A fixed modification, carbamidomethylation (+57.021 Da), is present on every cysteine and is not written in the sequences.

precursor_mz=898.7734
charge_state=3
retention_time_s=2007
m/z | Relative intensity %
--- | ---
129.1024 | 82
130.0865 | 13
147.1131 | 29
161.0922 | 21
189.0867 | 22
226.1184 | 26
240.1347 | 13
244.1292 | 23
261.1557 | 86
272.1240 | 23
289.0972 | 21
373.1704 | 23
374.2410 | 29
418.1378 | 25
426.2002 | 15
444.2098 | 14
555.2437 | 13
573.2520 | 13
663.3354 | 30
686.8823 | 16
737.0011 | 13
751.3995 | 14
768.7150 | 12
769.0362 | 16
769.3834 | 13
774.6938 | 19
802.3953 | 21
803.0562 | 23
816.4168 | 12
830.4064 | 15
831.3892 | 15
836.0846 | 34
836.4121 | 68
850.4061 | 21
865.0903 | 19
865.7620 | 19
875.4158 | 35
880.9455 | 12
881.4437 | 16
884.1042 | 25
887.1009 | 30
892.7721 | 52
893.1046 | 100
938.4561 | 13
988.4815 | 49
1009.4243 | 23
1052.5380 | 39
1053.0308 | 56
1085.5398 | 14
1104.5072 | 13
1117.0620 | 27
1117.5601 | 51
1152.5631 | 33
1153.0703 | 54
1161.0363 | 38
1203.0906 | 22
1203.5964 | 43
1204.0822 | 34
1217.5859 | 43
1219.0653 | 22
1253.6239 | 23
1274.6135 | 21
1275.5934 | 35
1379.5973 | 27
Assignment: TSTTAEKTDEEEKEDRAAQSLLNK
P(correct): 99%
Chemical formula: C109H184N32O47 | Calculated mass: 2693.2992 Da | Error: -0.3 ppm | Intensity explained: 67% | Neutral mass: 2693.298 Da
Matched peaks: 129.10 y1-H2O+ | 130.09 y1-NH3+ | 147.11 y1+ | 161.09 a2+ | 189.09 b2+ | 244.13 y2-NH3+ | 261.16 y2+ | 272.12 b3-H2O+ | 373.17 b4-H2O+ | 374.24 y3+ | 444.21 b5-H2O+ | 573.25 b6-H2O+ | 686.88 y12++ | 751.40 y13++ | 802.40 b8-H2O+ | 836.08 y22+++ | 836.41 y22+++ iso1 | 865.09 y23+++ | 892.77 precursor-H2O+++ | 893.10 precursor-NH3+++ | 988.48 y17++ | 1052.54 y18++ | 1053.03 y18++ iso1 | 1104.51 b20++ | 1117.06 y19++ | 1117.56 y19++ iso1 | 1152.56 y20++ | 1153.07 y20++ iso1 | 1161.04 b21++ | 1203.09 y21++ | 1203.60 y21++ iso1 | 1217.59 b22++ | 1253.62 y22++ | 1274.61 b23++

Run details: The analysed material came from Homo sapiens. Sample conditions: extract: whole proteome; method: triplex SILAC (light/medium/heavy), basic reversed-phase fractionation, Q Exactive; silac mix: light DMSO, medium lenalidomide 1 uM, heavy lenalidomide 10 uM; fraction: 08. Proteolysis was carried out with trypsin. Method used for fragmentation: HCD.